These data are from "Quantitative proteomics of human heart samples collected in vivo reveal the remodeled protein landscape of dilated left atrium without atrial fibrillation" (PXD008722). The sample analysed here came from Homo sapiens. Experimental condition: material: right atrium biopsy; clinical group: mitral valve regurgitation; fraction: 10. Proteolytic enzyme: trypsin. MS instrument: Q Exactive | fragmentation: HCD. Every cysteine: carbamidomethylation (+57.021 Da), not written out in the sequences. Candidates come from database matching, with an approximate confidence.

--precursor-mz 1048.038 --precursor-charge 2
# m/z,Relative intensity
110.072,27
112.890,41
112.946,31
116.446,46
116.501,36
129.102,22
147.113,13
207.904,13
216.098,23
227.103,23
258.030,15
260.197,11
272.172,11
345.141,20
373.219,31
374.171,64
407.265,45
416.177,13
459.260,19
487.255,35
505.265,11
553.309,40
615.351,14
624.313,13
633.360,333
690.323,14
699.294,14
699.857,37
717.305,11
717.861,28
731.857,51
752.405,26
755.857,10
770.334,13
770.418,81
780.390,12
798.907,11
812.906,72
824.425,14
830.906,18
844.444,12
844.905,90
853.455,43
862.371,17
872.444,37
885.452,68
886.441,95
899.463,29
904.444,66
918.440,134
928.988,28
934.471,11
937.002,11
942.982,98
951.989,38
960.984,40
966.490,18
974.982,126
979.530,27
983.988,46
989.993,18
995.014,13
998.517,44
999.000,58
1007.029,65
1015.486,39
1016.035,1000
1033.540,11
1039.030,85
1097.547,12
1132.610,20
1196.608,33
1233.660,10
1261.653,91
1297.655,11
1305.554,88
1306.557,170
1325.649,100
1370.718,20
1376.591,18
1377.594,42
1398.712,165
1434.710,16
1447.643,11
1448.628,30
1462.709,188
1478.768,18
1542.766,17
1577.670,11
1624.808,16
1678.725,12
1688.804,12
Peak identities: 147.113 (y1 +K), 260.197 (y2 +L), 407.265 (y3 +F), 633.360 (y5 +PE), 770.418 (y6 +H), 899.463 (y7 +E), 1542.766 (y13), 885.452 (y15++ +AR), 553.309 (b5), 1097.547 (b10), 1196.608 (b11 +V), 1325.649 (b12 +E), 1462.709 (b13 +H), 731.857 (b13++), 780.390 (b14++ +P), 1688.804 (b15 +E), 844.905 (b15++), 918.440 (b16++ +F), 974.982 (b17++ +L), 129.102 (y1-H2O), 615.351 (y5-H2O), 752.405 (y6-H2O), 1478.768 (y13-CH4SO), 853.455 (y15-CH4SO++), 989.993 (y17-NH3++), 934.471 (b9-CH4SO), 1033.540 (b10-CH4SO), 1132.610 (b11-CH4SO), 1261.653 (b12-CH4SO), 1398.712 (b13-CH4SO), 1624.808 (b15-CH4SO), 1297.655 (a12), 1434.710 (a13), 1016.035 (prec-CH4SO++), 1039.030 (prec-H2O++), 374.171 (PEF internal), 487.255 (PEFL internal), 110.072 (imm H)
Candidate: VPEARPNSM[Oxidation]VVEHPEFLK
Probability correct: 99%
Mods: oxidation on M9
Explained intensity: 64%
Cleavages seen: 10 of 17
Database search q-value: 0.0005
Protein match: Gelsolin (GSN, P06396)
Protein positions: 44-61
Species: Homo sapiens
Measured neutral mass: 2094.061 Da
Order not fixed by the main ion series: V1-E3, A4-R5, P6-V10
Likely co-fragmented peptide: SQEATEAAPSCVGDMADTPR, charge 2, m/z 1046.95; its peaks: 216.098 (b2), 272.172 (y2), 345.141 (b3), 373.219 (y3), 416.177 (b4), 690.323 (y6), 717.305 (b7), 862.371 (y8), 1305.554 (y12), 1376.591 (y13)